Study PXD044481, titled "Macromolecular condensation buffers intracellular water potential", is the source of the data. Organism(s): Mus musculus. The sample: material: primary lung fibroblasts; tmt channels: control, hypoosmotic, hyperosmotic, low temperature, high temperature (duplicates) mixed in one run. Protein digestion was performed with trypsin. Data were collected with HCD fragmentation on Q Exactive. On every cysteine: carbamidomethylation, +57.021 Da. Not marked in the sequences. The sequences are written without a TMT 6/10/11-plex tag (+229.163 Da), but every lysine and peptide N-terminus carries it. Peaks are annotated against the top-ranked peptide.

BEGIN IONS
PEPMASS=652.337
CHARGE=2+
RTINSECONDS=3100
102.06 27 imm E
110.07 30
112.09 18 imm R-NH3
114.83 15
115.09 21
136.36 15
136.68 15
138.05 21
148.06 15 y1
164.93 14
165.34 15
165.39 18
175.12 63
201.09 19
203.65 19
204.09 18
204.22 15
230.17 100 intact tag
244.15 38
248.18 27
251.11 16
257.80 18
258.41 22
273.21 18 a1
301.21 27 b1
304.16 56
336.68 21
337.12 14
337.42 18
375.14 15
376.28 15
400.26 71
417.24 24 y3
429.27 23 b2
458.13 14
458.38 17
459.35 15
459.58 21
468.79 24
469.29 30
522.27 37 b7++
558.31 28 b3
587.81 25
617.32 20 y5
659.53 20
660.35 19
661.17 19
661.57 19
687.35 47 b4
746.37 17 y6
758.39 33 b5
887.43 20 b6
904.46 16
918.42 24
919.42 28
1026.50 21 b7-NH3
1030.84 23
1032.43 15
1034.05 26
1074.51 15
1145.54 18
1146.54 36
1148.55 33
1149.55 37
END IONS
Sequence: AQEEAERLE, 99%
Modifications: only the fixed ones; Molecular formula: C51[13C]4H91N14[15N]O21; Calculated mass: 1302.6618 Da; Share of listed intensity explained: 30%; Backbone bonds with an ion: 8 of 8; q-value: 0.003; Taxon: Mus musculus; Cleavage: one end was not made by the enzyme; Stretches of unproven order: none